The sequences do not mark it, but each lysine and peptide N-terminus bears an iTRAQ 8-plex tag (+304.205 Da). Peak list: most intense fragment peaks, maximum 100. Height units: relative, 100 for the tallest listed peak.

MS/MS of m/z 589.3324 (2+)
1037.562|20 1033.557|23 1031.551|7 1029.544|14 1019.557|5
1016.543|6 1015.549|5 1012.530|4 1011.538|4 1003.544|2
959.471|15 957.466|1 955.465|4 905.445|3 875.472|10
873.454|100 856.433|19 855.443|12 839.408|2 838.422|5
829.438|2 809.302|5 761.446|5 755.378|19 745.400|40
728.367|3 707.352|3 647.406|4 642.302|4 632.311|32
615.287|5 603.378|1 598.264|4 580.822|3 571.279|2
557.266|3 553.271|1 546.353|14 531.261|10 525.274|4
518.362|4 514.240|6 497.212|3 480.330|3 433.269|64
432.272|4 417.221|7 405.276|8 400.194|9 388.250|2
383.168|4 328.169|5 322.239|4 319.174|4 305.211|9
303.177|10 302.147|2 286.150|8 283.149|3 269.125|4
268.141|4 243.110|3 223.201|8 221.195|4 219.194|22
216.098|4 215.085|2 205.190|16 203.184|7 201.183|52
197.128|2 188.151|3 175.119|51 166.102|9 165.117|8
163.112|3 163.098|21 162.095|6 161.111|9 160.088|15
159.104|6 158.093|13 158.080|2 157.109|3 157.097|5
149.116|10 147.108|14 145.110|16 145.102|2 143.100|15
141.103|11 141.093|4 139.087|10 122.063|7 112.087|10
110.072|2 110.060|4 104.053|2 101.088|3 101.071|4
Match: QITNNQR
Conf.: confident, 99%
Alternative assignments: none in contention
Mods: only the fixed ones | Elemental formula: C41[13C]7H84N17[15N]O16 | Monoisotopic mass: 1176.6518 Da | Cleavages seen: 6 of 6 | Neutral mass: 1176.650 Da
Assigned peaks:
imm. Q 101.071
imm. R-NH3 112.087
y1-H2O 157.109
y1-NH3 158.093
y1 175.119
y2-NH3 286.150
y2 303.177
whole tag 305.211
y3-NH3 400.194
a1 405.276
y3 417.221
b1 433.269
y4-NH3 514.240
a2 518.362
y4 531.261
b2 546.353
prec-NH3++ 580.822
y5-NH3 615.287
y5 632.311
b3 647.406
y6-NH3 728.367
y6 745.400
b4 761.446
b6 1003.544

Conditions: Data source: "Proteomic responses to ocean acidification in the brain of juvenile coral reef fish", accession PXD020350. Material from Acanthochromis polyacanthus was analysed. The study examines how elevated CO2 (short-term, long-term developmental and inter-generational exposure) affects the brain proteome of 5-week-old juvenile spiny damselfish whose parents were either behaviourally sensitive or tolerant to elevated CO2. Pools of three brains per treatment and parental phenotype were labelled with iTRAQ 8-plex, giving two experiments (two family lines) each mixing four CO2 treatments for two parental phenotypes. Whole brain proteins from AllPrep flow-through, acetone precipitated, urea lysis, trypsin digestion, Sep-Pak desalting, iTRAQ 8-plex labelling of pooled samples, SCX fractionation into 15 fractions, nanoLC-MS/MS on Q Exactive HF, positive mode, top-10 HCD, three technical replicates. The sample: material: whole brain; time: juvenile, 5 weeks old; extract: protein, tryptic peptides, SCX fractionated; mixed channels: control and elevated CO2 (short-term, long-term, inter-generational) for sensitive and tolerant parental phenotypes. The peptides result from digestion with trypsin. Instrument for these spectra: Q Exactive HF.